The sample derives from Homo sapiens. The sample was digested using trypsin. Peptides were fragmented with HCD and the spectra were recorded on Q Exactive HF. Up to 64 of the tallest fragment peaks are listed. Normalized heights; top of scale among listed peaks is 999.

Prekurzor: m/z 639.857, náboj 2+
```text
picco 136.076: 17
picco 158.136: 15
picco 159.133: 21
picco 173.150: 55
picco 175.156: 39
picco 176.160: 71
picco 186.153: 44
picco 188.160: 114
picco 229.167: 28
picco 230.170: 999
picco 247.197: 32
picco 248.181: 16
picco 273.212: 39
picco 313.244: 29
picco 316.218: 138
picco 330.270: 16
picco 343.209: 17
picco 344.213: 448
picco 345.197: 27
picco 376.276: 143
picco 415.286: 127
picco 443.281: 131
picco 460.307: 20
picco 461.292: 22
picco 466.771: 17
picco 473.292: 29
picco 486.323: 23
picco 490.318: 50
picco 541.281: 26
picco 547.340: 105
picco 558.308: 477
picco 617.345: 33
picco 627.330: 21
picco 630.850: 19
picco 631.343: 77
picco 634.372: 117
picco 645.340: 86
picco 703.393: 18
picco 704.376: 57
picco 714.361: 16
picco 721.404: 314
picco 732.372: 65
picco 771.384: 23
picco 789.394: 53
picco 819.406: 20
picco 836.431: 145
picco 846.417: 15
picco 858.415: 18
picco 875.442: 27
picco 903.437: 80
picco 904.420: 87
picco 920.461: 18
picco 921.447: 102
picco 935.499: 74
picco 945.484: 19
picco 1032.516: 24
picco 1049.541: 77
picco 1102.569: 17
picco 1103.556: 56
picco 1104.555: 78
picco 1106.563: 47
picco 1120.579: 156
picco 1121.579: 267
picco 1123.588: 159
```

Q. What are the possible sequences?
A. [+229.1629]-NVDSSGNK[+229.1629]
Estimated confidence: high

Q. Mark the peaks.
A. y1 376.276 | y2 490.318 | y3 547.340 | y4 634.372 | y5 721.404 | y6 836.431 | y7 935.499 | b1 344.213 | b2 443.281 | b3 558.308 | b4 645.340 | b5 732.372 | b6 789.394 | b7 903.437 | y2-NH3 473.292 | y4-NH3 617.345 | y5-H2O 703.393 | y5-NH3 704.376 | y6-NH3 819.406 | b3-NH3 541.281 | b4-H2O 627.330 | b5-H2O 714.361 | b6-H2O 771.384 | a1 316.218 | a2 415.286 | a7 875.442 | precursor-H2O^2+ 630.850 | precursor-NH3^2+ 631.343 | cleaved tag 230.170

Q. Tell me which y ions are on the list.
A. y1, y2, y3, y4, y5, y6 and y7.

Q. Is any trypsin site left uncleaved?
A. The peptide contains none.

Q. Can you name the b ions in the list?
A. b1, b2, b3, b4, b5, b6 and b7.

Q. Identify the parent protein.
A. Scaffold attachment factor B1 (SAFB, Q15424), residues 47 to 54.